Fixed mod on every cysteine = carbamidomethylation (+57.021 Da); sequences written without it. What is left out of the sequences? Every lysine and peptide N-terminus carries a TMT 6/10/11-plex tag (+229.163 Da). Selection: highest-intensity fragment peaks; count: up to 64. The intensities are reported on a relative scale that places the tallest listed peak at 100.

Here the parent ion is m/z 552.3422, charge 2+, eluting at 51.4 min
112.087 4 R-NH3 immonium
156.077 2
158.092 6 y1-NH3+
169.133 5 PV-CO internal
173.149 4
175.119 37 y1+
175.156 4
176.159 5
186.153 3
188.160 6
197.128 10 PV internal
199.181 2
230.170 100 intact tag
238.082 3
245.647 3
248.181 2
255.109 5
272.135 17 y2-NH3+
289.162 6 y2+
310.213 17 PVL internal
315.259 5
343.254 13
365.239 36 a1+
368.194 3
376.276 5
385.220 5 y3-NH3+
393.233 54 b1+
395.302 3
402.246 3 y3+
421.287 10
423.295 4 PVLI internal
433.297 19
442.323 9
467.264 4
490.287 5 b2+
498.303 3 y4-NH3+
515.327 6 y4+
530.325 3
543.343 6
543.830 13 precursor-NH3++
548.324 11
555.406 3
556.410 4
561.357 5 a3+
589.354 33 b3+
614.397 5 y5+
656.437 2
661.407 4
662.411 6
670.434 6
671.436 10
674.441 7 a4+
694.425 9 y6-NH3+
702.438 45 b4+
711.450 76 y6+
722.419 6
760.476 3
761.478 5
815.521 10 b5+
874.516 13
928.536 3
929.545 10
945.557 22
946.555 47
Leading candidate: YPVLINR
Est. probability: 99%

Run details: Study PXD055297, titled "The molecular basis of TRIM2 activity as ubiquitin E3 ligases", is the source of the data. Species in the dataset: Homo sapiens and Mus musculus. The sample: method: TMT isobaric labelling, high pH reversed-phase fractionation, nanoLC-MS/MS DDA; fraction: fraction 3. Protease for the digest: trypsin. The spectra were recorded with HCD fragmentation.